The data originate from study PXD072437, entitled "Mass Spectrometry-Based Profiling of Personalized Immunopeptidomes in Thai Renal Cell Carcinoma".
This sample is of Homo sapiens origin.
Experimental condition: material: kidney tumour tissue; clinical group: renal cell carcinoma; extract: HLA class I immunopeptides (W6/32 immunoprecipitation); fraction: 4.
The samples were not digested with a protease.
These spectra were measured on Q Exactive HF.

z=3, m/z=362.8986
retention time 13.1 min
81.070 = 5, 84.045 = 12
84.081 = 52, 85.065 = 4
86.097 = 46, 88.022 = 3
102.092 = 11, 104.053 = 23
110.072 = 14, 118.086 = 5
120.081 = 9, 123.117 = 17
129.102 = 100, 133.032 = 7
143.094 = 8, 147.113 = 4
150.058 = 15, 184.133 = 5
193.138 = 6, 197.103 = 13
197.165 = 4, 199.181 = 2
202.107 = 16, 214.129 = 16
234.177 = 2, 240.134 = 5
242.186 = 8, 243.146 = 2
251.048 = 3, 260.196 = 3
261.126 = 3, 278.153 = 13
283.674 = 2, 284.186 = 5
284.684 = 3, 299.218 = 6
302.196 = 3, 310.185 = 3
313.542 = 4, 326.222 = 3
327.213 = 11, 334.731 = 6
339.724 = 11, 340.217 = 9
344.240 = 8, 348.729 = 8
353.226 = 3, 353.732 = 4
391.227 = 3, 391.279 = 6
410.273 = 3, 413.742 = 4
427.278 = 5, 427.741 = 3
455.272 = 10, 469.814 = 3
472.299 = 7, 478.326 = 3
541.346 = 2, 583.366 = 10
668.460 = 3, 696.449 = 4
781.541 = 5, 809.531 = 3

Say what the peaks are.
imm Q-NH3 (84.045), imm K-NH3 (84.081), imm L/I (86.097), imm M (104.053), y1 (150.058), b2-NH3 (197.103), b2 (214.129), y2-NH3 (261.126), y2 (278.153), b5-NH3 2+ (283.674), a3 (299.218), b3-NH3 (310.185), b3 (327.213), b6-H2O 2+ (339.724), b6-NH3 2+ (340.217), b6 2+ (348.729), a4 (427.278), b4 (455.272), b5 (583.366), a6 (668.460), b6 (696.449), a7 (781.541), b7 (809.531)

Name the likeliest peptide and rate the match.
GRLQKLLKM
Probability: 99%
Next best: none

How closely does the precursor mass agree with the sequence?
Taking 362.8987 as the calculated m/z, the error equals -0.3 ppm.